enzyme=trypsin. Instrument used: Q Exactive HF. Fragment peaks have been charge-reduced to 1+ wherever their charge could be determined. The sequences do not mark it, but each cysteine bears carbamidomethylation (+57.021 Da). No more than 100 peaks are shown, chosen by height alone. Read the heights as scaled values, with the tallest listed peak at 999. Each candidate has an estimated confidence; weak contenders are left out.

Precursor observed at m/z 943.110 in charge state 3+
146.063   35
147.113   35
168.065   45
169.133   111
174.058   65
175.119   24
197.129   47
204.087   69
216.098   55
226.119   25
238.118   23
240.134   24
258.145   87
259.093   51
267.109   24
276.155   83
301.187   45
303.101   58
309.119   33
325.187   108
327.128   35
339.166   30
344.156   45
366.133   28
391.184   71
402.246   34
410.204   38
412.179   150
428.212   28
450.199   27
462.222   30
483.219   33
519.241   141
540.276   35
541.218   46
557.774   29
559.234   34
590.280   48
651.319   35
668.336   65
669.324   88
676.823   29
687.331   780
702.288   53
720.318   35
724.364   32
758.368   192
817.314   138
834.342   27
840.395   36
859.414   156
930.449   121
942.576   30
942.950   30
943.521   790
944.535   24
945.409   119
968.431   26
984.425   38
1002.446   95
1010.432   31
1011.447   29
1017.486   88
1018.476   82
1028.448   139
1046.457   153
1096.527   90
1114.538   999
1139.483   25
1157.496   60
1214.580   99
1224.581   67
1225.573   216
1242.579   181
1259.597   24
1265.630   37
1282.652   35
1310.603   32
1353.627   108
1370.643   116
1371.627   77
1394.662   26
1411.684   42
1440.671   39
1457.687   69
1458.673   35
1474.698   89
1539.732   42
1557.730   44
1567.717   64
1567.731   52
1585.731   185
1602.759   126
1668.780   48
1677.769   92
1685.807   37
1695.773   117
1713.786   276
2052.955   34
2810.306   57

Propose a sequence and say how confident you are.
(+42.01)-MEEGGRDKTPVQSQQPSATAPAGADEK (secure)

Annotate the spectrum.
m/z 147.11: y1
m/z 276.16: y2
m/z 391.18: y3
m/z 462.22: y4
m/z 519.24: y5
m/z 590.28: y6
m/z 687.33: y7
m/z 758.37: y8
m/z 859.41: y9
m/z 930.45: y10
m/z 1017.49: y11
m/z 1114.54: y12
m/z 557.77: y12²⁺
m/z 174.06: b1
m/z 303.10: b2
m/z 702.29: b6
m/z 817.31: b7
m/z 945.41: b8
m/z 1046.46: b9
m/z 1242.58: b11
m/z 1370.64: b12
m/z 1585.73: b14
m/z 1713.79: b15
m/z 258.15: y2-H2O
m/z 669.32: y7-H2O
m/z 1096.53: y12-H2O
m/z 1567.73: y16-H2O
m/z 1028.45: b9-H2O
m/z 676.82: b12-H2O²⁺
m/z 1567.72: b14-H2O
m/z 1695.77: b15-H2O
m/z 146.06: a1
m/z 1214.58: a11
m/z 1557.73: a14
m/z 169.13: int(PV-CO)
m/z 197.13: int(PV)
m/z 216.10: int(QS)
m/z 226.12: int(QP)
m/z 240.13: int(APA)
m/z 259.09: int(EE)
m/z 325.19: int(PVQ)
m/z 344.16: int(QSQ)
m/z 428.21: int(PSATA)
m/z 540.28: int(PVQSQ)
m/z 668.34: int(PVQSQQ)

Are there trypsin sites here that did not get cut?
2; cleavage was missed after R6 and K8.

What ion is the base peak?
The peak at m/z 1114.538 is y12: the last 12 residues (PSATAPAGADEK), charge 1+.